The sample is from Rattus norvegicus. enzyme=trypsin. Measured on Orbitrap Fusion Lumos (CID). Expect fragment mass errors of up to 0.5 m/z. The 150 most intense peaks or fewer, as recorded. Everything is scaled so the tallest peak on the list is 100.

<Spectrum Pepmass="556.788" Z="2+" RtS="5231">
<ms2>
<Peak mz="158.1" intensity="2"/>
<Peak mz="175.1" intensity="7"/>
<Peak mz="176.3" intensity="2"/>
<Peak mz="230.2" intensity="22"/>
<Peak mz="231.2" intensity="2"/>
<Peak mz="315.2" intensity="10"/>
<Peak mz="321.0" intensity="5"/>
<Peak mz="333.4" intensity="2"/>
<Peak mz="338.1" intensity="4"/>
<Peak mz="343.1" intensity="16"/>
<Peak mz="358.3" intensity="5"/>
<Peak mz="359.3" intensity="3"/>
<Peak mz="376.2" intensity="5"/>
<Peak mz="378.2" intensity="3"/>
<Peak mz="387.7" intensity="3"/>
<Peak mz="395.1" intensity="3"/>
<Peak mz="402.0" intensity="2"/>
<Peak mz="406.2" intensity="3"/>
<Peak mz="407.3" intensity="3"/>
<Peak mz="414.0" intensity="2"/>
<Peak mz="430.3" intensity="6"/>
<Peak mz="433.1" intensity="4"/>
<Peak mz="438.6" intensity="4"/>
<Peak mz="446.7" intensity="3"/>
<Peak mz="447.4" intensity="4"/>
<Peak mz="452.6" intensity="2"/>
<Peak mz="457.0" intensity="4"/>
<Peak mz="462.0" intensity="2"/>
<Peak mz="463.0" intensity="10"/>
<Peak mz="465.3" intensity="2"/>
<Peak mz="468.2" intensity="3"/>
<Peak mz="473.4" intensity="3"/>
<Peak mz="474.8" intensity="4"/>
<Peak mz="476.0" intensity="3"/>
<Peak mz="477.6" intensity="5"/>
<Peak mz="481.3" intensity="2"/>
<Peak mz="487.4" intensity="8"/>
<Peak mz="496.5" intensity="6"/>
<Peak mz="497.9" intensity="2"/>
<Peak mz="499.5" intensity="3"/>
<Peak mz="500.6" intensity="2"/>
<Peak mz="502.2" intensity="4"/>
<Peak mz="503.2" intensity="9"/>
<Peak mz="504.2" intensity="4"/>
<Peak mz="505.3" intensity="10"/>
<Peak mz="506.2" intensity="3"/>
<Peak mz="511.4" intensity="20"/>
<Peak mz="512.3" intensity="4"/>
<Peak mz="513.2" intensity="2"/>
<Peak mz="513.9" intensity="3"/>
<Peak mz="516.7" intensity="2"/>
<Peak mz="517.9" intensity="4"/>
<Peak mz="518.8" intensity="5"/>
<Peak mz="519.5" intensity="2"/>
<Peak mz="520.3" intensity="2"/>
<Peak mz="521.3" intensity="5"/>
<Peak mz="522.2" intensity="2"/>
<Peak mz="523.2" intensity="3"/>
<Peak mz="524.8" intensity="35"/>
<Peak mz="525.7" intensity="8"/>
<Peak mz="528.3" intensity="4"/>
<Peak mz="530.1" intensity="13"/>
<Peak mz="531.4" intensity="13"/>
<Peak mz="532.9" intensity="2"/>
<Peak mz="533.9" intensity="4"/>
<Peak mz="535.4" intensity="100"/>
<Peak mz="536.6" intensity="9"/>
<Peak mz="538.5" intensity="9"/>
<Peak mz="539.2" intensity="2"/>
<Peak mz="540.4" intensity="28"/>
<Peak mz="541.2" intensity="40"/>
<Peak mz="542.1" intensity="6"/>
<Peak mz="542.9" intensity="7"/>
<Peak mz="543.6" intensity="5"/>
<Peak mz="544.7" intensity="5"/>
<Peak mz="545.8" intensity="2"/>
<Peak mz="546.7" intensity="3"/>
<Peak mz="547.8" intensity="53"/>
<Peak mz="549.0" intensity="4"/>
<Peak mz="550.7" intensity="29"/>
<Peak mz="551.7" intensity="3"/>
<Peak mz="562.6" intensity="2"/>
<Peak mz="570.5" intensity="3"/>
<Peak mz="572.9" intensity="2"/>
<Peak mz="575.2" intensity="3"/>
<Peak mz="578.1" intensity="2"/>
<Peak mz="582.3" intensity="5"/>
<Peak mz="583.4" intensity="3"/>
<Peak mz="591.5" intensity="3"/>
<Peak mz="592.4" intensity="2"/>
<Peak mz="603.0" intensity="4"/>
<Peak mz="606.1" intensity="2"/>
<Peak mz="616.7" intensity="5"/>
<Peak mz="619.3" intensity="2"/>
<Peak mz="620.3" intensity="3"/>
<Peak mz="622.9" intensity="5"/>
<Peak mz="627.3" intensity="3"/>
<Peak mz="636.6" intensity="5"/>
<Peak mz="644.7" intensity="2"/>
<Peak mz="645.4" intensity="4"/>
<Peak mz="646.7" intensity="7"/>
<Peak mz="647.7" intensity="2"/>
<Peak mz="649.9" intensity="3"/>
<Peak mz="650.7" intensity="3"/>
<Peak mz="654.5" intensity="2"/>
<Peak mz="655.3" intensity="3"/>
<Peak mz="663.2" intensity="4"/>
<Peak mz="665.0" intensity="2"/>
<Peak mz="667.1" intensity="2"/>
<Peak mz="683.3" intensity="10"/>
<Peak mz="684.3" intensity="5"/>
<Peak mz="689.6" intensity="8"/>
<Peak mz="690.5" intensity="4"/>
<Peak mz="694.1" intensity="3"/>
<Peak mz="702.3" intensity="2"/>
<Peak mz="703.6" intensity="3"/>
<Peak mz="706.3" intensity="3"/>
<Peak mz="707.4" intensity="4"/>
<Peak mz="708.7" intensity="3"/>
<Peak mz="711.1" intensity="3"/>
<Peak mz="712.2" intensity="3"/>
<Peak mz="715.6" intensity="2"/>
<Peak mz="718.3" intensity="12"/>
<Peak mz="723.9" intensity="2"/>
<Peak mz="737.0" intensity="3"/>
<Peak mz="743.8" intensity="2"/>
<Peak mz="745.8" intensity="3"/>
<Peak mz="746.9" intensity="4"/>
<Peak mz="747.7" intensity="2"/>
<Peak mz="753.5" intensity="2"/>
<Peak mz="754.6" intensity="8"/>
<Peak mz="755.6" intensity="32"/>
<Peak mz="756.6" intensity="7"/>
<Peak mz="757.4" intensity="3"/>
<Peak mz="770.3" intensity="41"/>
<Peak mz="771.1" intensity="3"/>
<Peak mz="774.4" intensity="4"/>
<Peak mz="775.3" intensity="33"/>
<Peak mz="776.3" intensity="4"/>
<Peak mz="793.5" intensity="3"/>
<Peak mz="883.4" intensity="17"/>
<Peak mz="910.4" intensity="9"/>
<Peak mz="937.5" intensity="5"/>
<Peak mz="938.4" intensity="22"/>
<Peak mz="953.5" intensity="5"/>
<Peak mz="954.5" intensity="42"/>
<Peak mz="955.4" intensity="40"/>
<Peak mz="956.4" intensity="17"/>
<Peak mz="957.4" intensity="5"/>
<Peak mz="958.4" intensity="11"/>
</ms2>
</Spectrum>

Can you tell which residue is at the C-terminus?
The residue is arginine (R).

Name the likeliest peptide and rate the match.
(+229.16)-LSGAC(+57.02)GYR (0.95)

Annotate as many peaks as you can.
y1 at 175.1, a1 at 315.2, y2 at 338.1, b1 at 343.1, y3 at 395.1, b2 at 430.3, b3 at 487.4, prec-H2O++ at 547.8, y6 at 683.3, y6 M+1 at 684.3, b5 at 718.3, b6-H2O at 757.4, y7 at 770.3, y7 M+1 at 771.1, b6 at 775.3, b6 M+1 at 776.3, a7 at 910.4, b7 at 938.4